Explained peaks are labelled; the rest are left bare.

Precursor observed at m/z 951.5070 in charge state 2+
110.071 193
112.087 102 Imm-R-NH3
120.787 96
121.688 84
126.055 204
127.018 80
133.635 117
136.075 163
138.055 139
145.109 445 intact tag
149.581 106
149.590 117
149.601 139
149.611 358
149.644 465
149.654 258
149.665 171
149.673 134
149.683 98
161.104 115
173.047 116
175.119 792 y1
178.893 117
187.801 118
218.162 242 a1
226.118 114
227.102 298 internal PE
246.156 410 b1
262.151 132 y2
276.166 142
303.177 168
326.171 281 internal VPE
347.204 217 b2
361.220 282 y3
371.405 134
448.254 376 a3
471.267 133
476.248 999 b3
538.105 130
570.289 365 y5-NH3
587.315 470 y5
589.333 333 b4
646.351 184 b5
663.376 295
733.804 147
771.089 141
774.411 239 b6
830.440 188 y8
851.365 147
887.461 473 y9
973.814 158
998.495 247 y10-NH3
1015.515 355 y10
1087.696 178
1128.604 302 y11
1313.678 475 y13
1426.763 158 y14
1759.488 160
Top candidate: [+144.1021]-TTELGQLQGSGVPEVSR
Estimated confidence: near certain, 99%
Mods: an iTRAQ 4-plex tag on the N-terminus; Formula: C77[13C]3H136N23[15N]O29; Theoretical neutral mass: 1900.9976 Da; Error: +1.0 ppm; Intensity explained: 61%; Backbone bonds with an ion: 13 of 16; Protein match: SPATA31 subfamily H member 1 (Spata31h1, A0A1W2P6U8); Position in protein: 3900-3916; Observed mass: 1900.999 Da

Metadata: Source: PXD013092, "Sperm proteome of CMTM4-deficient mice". This one is from Mus musculus. The peptides come from proteins digested with trypsin. MS used: Q Exactive.